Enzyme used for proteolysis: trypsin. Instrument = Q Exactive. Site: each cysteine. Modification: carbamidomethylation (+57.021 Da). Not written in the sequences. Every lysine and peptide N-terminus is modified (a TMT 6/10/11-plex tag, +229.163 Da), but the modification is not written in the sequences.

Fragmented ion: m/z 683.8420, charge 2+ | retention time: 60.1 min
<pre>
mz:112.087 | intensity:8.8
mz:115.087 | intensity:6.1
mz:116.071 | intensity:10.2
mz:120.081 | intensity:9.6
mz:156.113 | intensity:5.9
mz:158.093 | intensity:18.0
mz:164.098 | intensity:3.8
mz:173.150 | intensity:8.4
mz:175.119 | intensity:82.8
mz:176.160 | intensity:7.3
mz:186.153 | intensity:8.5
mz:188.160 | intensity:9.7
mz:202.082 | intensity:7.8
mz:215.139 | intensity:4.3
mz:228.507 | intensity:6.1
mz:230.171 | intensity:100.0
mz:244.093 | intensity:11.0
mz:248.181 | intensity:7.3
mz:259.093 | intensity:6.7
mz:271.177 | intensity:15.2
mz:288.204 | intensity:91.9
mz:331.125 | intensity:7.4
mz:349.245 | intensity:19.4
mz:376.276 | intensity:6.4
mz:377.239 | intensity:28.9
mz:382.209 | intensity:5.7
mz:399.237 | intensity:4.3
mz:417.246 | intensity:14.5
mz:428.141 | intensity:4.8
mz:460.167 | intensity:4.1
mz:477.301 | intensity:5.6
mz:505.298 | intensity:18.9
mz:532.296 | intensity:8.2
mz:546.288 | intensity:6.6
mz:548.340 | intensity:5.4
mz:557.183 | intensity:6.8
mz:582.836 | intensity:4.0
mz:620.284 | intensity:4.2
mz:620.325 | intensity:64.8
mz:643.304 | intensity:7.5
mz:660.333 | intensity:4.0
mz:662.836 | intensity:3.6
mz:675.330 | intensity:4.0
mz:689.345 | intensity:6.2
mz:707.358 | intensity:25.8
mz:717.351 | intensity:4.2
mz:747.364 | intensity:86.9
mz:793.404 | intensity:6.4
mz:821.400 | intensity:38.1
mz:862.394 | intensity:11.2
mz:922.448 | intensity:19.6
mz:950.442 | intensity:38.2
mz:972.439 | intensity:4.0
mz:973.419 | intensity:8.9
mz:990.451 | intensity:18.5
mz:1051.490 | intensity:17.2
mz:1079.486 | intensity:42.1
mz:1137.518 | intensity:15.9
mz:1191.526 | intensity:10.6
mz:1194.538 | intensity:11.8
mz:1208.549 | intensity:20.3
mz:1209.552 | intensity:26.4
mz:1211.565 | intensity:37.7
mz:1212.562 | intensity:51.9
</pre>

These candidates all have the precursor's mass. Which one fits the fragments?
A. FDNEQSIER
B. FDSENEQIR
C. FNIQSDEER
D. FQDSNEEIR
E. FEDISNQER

Option D.

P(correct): 0.99
Annotation:
112.09: imm. R-17
120.08: imm. F
158.09: y1-17
175.12: y1
202.08: int. SN
230.17: cleaved tag
244.09: int. QD
259.09: int. EE
271.18: y2-17
288.20: y2
331.13: int. QDS
349.25: a1
377.24: b1
399.24: y3-18
417.25: y3
460.17: int. SNEE
477.30: a2
505.30: b2
546.29: y4
620.33: b3
643.30: y5-17
660.33: y5
675.33: prec-17^2
689.35: b4-18
707.36: b4
747.36: y6
793.40: a5
821.40: b5
862.39: y7
922.45: a6
950.44: b6
972.44: y8-18
973.42: y8-17
990.45: y8
1051.49: a7
1079.49: b7